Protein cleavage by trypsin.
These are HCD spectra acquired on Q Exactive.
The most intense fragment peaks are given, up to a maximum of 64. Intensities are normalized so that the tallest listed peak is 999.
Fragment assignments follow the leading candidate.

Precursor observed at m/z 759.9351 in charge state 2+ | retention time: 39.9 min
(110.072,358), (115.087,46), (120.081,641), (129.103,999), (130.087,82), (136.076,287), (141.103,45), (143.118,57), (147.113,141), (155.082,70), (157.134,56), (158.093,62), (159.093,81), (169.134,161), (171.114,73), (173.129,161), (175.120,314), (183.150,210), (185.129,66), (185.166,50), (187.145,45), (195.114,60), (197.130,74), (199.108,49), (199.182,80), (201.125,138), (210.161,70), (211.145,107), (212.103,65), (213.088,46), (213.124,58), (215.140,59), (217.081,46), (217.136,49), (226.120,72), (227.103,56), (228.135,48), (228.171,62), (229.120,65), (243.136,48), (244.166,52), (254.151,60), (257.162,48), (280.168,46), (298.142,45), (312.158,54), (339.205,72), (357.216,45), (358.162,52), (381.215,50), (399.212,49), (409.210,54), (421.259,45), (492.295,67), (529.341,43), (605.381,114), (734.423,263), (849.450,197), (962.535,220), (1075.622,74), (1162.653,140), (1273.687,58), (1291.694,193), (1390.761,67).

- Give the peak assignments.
  y1 at 175.120, y3 at 421.259, y4 at 492.295, y5 at 605.381, y6 at 734.423, y7 at 849.450, y8 at 962.535, y9 at 1075.622, y10 at 1162.653, y11 at 1291.694, y12 at 1390.761, b2 at 228.171, b3 at 357.216, y1-NH3 at 158.093, y2-NH3 at 257.162, y11-H2O at 1273.687, b2-H2O at 210.161, b2-NH3 at 211.145, b3-H2O at 339.205, internal LDE at 358.162, immonium F at 120.081

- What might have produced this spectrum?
  KVESLLDELAFVR 99%

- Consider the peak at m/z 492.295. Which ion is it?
  The peak at m/z 492.295 is y4: the last 4 residues (AFVR), charge 1+.